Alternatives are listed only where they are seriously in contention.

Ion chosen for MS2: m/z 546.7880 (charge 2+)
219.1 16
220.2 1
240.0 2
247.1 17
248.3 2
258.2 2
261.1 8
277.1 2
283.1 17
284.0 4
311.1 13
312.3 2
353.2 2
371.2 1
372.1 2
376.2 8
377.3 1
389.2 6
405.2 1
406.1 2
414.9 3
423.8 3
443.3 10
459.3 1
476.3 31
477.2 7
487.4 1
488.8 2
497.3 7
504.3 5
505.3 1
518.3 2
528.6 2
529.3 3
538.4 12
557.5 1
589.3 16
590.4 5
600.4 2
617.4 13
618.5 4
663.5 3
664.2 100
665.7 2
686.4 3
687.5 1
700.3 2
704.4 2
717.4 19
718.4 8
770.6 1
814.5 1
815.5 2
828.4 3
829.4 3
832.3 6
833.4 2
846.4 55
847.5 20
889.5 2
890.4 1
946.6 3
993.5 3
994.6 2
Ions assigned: 261.1 = y3 +GGK, 389.2 = y4 +Q, 476.3 = y5 +S, 589.3 = y6 +L, 717.4 = y7 +Q, 846.4 = y8 +E, 423.8 = y8^2, 993.5 = y9 +F, 497.3 = y9^2, 247.1 = b2 +VF, 376.2 = b3 +E, 504.3 = b4 +Q, 617.4 = b5 +L, 704.4 = b6 +S, 832.3 = b7 +Q, 889.5 = b8 +G, 946.6 = b9 +G, 700.3 = y7-NH3, 828.4 = y8-H2O, 829.4 = y8-NH3, 686.4 = b6-H2O, 815.5 = b7-NH3, 219.1 = a2, 377.3 = b3 13C, 477.2 = y5 13C, 505.3 = b4 13C, 590.4 = y6 13C, 618.5 = b5 13C, 687.5 = b6-H2O 13C, 718.4 = y7 13C, 833.4 = b7 13C, 847.5 = y8 13C, 994.6 = y9 13C
First choice: VFEQLSQGGK
Conf.: 99%
PTMs: none | Theoretical neutral mass: 1091.5611 Da | Error: +0.3 ppm | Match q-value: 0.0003 | From protein: Putative 3-demethylubiquinone-9 3-methyltransferase (Glyoxalase superfamily) (HNR31_002993, A0A7V9Z8U0) | Organism: Thermaerobacillus caldiproteolyticus | Order not fixed by the main ion series: none

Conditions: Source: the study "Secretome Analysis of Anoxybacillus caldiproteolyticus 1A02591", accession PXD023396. The material is from Thermaerobacillus caldiproteolyticus. Conditions of this sample: strain: 1A02591; material: culture supernatant (secretome); medium: casein medium (0.3% casein, 0.2% yeast extract, artificial seawater, pH 7.5); time: 12 h growth at 55°C; extract: TCA/acetone precipitated proteins, trypsin digest; genome: JAEILW000000000. The sample was digested using trypsin. Instrument and fragmentation method: LTQ Orbitrap Elite, CID. Low-resolution MS/MS; allow 0.5 m/z on fragment masses.